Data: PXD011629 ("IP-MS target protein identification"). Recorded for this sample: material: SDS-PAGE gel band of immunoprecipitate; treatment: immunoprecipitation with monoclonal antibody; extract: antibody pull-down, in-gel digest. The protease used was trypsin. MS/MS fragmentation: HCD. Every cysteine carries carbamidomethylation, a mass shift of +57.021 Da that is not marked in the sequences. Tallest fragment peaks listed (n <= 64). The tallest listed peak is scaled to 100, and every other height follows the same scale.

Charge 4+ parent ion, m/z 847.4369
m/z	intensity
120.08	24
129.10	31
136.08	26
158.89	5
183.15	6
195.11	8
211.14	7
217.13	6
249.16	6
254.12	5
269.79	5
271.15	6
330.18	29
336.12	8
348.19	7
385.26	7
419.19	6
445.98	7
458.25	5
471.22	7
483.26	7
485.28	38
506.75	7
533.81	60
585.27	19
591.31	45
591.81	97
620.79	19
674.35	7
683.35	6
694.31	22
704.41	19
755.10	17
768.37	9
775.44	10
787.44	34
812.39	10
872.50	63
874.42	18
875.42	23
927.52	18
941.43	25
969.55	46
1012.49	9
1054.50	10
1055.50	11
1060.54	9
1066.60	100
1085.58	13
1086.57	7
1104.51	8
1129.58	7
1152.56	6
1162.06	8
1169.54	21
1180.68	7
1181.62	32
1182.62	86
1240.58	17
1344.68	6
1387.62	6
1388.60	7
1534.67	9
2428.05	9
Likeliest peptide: NRPLSDEELDAM[Oxidation]FPEGYKVLPPPAGYVPIR - almost certain
PTMs: oxidation on M12
Molecular formula: C154H236N38O46S
Theoretical neutral mass: 3385.7017 Da
Error: +5.0 ppm
Explained intensity: 49%
Backbone bonds with an ion: 15 of 29
Taxon: Homo sapiens
Residues whose order the peaks leave open: N1-R2, P3-D6, L9-D10, P14-V19, G25-V27, P28-R30
Fragment ions: 120.08 = immonium F | 136.08 = immonium Y | 183.15 = int PL-CO | 195.11 = int PP | 211.14 = int PL | 254.12 = b2-NH3+ | 271.15 = b2+ | 385.26 = y3+ | 471.22 = b8++ | 485.28 = y9++ | 533.81 = y10++ | 585.27 = b10++ | 620.79 = b11++ | 674.35 = int PEGYKV | 683.35 = b6+ | 694.31 = b12++ | 704.41 = y6+ | 775.44 = y7+ | 812.39 = b7+ | 872.50 = y8+ | 941.43 = b8+ | 969.55 = y9+ | 1066.60 = y10+ | 1104.51 = b19++ | 1169.54 = b10+ | 1240.58 = b11+ | 1387.62 = b12+ | 1534.67 = b13+